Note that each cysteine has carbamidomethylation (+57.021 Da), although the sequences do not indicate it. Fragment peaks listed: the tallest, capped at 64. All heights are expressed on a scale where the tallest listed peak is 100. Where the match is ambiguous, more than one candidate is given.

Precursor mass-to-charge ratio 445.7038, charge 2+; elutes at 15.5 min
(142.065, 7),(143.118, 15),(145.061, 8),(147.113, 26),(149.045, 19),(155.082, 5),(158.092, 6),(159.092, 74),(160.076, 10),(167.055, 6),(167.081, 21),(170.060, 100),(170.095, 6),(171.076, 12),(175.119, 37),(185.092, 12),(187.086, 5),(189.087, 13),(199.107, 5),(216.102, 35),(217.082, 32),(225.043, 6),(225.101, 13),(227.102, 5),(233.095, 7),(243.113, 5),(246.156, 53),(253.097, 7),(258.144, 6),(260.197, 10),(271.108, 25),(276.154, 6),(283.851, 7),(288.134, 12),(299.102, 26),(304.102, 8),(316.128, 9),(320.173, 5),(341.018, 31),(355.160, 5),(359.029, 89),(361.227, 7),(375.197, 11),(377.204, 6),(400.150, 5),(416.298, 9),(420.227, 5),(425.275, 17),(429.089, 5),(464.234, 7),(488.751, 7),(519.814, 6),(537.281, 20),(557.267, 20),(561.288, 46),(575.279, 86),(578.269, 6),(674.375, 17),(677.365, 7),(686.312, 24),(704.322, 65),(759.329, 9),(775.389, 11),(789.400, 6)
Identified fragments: 175.119 [y(1)+ +R]; 246.156 [y(2)+ +A]; 375.197 [y(3)+ +E]; 575.279 [y(5)+ +EA]; 704.322 [y(6)+ +E]; 316.128 [b(2)+ +WE]; 158.092 [y(1)-NH3+]; 557.267 [y(5)-H2O+]; 686.312 [y(6)-H2O+]; 288.134 [a(2)+]; 159.092 [immonium W]
ID: WEEAEAR [secure, 99%]
Formula: C38H55N11O14
Calculated mass: 889.3930 Da
Matched intensity: 34%
Backbone bonds with an ion: 5 of 6
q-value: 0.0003
From protein: Chromogranin-A (CHGA, P05059)
Protein's organism: Bos taurus
Observed mass: 889.393 Da
Apparently also in the isolation window: TDLPSTEK/2 at m/z 445.73, with 147.113 [y(1)+]; 217.082 [b(2)+]; 276.154 [y(2)+]; 377.204 [y(3)+]; 464.234 [y(4)+]; 561.288 [y(5)+]; 674.375 [y(6)+]; 789.400 [y(7)+]

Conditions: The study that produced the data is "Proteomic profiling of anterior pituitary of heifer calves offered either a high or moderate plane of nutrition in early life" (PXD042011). The sample derives from Bos taurus. Recorded for this sample: material: anterior pituitary; time: 21 weeks of age. Protease: trypsin. Instrument: Q Exactive HF; fragmentation: HCD.